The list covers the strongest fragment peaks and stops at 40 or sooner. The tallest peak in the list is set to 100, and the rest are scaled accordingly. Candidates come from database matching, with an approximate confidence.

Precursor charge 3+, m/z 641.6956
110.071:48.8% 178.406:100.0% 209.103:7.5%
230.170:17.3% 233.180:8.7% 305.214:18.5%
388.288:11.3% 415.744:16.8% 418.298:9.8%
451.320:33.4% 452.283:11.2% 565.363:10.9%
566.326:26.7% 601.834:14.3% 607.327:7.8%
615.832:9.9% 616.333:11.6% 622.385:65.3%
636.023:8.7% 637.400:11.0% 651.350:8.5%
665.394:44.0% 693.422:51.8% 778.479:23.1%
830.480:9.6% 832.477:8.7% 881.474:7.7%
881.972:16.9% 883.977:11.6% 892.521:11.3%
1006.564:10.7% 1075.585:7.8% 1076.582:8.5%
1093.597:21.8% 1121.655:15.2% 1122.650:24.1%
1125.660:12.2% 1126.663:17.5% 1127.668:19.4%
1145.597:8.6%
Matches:
1. [TMTpro]-FNVINGGSHAGNK[TMTpro] (confidence 99%)
PTMs: a TMTpro tag on the N-terminus and a TMTpro tag on K13
Elemental formula: C72[13C]14H137N21[15N]4O24
Theoretical neutral mass: 1922.0619 Da
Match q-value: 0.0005
Specificity: one end was not made by the enzyme
What each peak is: 110.071 [Imm-H] | 209.103 [HA internal] | 305.214 [cleaved tag] | 415.744 [y5++] | 451.320 [y1] | 452.283 [b1] | 565.363 [y2] | 566.326 [b2] | 615.832 [b9++] | 616.333 [b9++ 13C] | 622.385 [y3] | 636.023 [prec-NH3+++] | 637.400 [a3] | 651.350 [b10++] | 665.394 [b3] | 693.422 [y4] | 778.479 [b4] | 830.480 [y5] | 892.521 [b5] | 1006.564 [b7] | 1075.585 [b8-H2O] | 1076.582 [b8-H2O 13C] | 1093.597 [b8] | 1145.597 [y9]

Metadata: Organism of origin: Homo sapiens. Proteins were digested with trypsin. The instrument in this experiment was Orbitrap Fusion Lumos; ions were fragmented by HCD.